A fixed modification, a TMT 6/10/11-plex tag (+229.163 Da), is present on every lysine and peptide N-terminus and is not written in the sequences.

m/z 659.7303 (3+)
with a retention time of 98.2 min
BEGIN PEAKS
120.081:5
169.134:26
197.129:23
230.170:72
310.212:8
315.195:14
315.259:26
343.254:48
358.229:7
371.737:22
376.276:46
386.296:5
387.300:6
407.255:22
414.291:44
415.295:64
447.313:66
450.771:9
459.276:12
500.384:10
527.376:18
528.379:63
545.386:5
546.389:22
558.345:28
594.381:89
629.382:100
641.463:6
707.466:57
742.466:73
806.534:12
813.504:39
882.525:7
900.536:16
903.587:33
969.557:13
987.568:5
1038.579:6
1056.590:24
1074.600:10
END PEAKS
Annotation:
ion	m/z
imm(F)	120.081
internal-PV-CO	169.134
internal-PV	197.129
whole tag	230.170
internal-PVL	310.212
b(1)	358.229
y(1)	376.276
y(2)	447.313
b(2)	459.276
b(3)	558.345
y(3)	594.381
b(4)	629.382
y(4)	707.466
b(5)	742.466
y(5)	806.534
b(6)	813.504
b(7)-H2O	882.525
b(7)	900.536
y(6)	903.587
b(8)-H2O	969.557
b(8)	987.568
b(9)-H2O	1056.590
b(9)	1074.600
Proposed peptide: QTVALASSSPVLFAK (confident, 99%)
Modifications: only the fixed ones
Molecular formula: C85[13C]8H155N19[15N]2O25
Precursor mass error: -1.1 ppm
Intensity explained: 66%
Bond coverage: 14 of 14
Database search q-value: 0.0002
Neutral mass: 1976.169 Da

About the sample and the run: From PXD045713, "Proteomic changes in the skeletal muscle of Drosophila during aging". The sample was taken from Drosophila melanogaster. The sample: run type: fraction series; strain: w1118; material: thorax (skeletal muscle), male; mixed conditions: age 1 week and 8 weeks; fraction: 8. The sample was digested using trypsin. Measured on Orbitrap Fusion (HCD).